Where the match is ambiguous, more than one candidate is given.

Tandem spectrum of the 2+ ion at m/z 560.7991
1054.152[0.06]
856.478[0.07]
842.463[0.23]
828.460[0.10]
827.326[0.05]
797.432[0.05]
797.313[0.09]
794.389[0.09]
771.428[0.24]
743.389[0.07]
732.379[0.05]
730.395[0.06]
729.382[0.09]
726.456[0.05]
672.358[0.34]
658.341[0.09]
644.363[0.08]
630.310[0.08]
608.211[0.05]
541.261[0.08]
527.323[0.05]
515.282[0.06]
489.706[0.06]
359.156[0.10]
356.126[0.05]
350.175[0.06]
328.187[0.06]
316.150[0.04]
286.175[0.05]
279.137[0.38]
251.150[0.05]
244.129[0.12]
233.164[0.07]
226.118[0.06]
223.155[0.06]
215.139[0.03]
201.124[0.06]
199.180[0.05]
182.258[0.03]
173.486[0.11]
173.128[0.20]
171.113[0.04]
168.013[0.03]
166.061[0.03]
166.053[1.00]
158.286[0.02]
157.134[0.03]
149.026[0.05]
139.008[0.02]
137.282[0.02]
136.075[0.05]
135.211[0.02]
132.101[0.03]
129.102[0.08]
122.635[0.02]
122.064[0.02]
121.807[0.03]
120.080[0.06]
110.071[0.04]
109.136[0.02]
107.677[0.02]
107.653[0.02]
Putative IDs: {"SLDKDIVALM(+15.99)": "99%"}
Elemental formula: C48H85N11O17S | Monoisotopic mass: 1119.5846 Da | Explained intensity: 59%
Identified fragments: {"y1": 166.05, "y2": 279.14, "y3": 350.18, "b2": 201.12, "b3": 316.15, "b6": 672.36, "b7": 771.43, "b8": 842.46, "y2-CH4SO": 215.14, "y3-CH4SO": 286.18, "y8-CH4SO": 856.48, "b5-H2O": 541.26, "a2": 173.13, "a6": 644.36, "VA internal": 171.11, "DK internal": 244.13, "DIV internal": 328.19, "DKD internal": 359.16}

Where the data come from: Biological source: Homo sapiens. The sample: run type: fraction series; strain: SK-N-MC expressing HLA-A*02:01; material: cells; health: Ewing sarcoma; treatment: untreated; extract: HLA class I peptides (bb7.2 immunoprecipitation); fraction: 9. The workflow contained no protease digestion step. Instrument used: Orbitrap Fusion.